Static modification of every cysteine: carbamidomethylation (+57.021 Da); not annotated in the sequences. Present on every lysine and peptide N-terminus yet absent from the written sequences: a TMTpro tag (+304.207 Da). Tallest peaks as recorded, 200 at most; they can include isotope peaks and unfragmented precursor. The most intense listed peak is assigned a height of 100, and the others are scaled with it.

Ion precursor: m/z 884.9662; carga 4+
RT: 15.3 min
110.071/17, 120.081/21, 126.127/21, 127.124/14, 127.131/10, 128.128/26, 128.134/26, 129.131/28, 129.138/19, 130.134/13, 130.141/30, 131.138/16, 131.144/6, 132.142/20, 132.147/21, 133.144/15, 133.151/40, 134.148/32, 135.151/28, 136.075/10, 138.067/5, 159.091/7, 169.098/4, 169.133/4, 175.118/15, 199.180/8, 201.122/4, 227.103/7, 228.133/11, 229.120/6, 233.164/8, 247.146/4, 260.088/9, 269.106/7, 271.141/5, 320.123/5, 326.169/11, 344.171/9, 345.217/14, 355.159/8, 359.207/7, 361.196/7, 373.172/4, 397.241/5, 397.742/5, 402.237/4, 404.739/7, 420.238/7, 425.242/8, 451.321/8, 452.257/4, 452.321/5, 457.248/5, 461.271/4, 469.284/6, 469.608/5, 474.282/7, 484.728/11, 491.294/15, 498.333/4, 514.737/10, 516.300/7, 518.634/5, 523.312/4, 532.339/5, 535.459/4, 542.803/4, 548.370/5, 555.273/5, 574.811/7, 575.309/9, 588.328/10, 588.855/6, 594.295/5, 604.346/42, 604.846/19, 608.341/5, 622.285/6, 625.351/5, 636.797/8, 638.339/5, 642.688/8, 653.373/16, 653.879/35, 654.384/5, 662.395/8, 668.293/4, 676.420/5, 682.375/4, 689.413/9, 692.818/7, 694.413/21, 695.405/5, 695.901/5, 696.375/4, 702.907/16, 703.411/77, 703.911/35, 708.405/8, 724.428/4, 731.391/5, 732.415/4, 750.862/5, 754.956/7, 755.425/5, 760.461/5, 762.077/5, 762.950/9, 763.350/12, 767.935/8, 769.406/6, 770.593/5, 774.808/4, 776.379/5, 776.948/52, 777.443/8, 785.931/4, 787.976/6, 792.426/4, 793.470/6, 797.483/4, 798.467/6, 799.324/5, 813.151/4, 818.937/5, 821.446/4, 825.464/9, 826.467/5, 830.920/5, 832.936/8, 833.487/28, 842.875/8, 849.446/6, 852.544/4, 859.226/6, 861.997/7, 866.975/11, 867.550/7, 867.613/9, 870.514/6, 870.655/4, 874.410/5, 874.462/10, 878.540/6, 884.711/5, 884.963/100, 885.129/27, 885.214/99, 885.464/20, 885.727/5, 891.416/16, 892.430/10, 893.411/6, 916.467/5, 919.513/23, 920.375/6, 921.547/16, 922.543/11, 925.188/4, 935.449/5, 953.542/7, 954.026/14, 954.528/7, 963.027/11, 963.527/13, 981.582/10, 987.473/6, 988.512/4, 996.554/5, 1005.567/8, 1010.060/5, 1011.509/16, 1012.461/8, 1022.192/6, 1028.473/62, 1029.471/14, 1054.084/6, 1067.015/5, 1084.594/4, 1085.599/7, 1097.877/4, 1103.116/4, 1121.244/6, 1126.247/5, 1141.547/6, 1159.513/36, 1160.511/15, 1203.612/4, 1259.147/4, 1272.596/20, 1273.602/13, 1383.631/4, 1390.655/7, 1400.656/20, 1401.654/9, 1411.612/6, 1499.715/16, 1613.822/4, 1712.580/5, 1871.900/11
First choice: DKEPEVVFIGDSLVQLMHQCEIWR
Conf.: 0.99
Formula: C146[13C]14H252N36[15N]4O45S2; Precursor mass error: -2.7 ppm; Matched intensity: 64%; Bonds covered: 21 of 23; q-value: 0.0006; Protein: Platelet-activating factor acetylhydrolase IB subunit alpha1 (PAFAH1B3, Q15102); Location: 36-59; Species: Homo sapiens; Residues whose order the peaks leave open: P4-E5, C20-E21
Interpreted peaks: 110.071 H immonium | 120.081 F immonium | 126.127 reporter ion | 127.124 reporter ion | 127.131 reporter ion | 128.128 reporter ion | 128.134 reporter ion | 129.131 reporter ion | 129.138 reporter ion | 130.134 reporter ion | 130.141 reporter ion | 131.138 reporter ion | 131.144 reporter ion | 132.142 reporter ion | 132.147 reporter ion | 133.144 reporter ion | 133.151 reporter ion | 134.148 reporter ion | 135.151 reporter ion | 159.091 W immonium | 175.118 y1+ | 201.122 internal-SL | 227.103 internal-EP | 228.133 internal-VQ | 229.120 internal-EV | 247.146 internal-VF | 260.088 internal-GDS | 269.106 internal-MH | 326.169 internal-PEV | 344.171 y2-NH3+ | 361.196 y2+ | 373.172 y5-H2O++ | 420.238 b1+ | 457.248 y3-NH3+ | 474.282 y3+ | 491.294 b3++ | 514.737 y7++ | 604.346 b5++ | 604.846 b5++ 13C | 636.797 y9++ | 653.879 b6++ | 654.384 b6++ 13C | 694.413 b7-H2O++ | 703.411 b7++ | 703.911 b7++ 13C | 763.350 y5+ | 767.935 b8-H2O++ | 776.948 b8++ | 777.443 b8++ 13C | 833.487 b9++ | 852.544 b2+ | 861.997 b10++ | 884.963 precursor++++ | 885.214 precursor++++ 13C | 885.464 precursor++++ 13C2 | 891.416 y6+ | 919.513 b11++ | 954.026 b12-H2O++ | 954.528 b12-H2O++ 13C | 963.027 b12++ | 963.527 b12++ 13C | 981.582 b3+ | 1028.473 y7+ | 1029.471 y7+ 13C | 1159.513 y8+ | 1160.511 y8+ 13C | 1272.596 y9+ | 1273.602 y9+ 13C | 1383.631 y10-NH3+ | 1400.656 y10+ | 1401.654 y10+ 13C | 1499.715 y11+ | 1871.900 y15+

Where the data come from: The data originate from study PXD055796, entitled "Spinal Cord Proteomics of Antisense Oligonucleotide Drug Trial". Sample species: Homo sapiens. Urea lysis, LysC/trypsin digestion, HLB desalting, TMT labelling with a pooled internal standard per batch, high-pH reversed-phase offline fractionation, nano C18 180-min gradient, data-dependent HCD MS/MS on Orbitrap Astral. Sample conditions: run type: fraction series; material: spinal cord tissue; extract: high-pH reversed-phase peptide fraction; fraction: 06. Digestion enzyme: trypsin. Setup: Orbitrap Astral, HCD.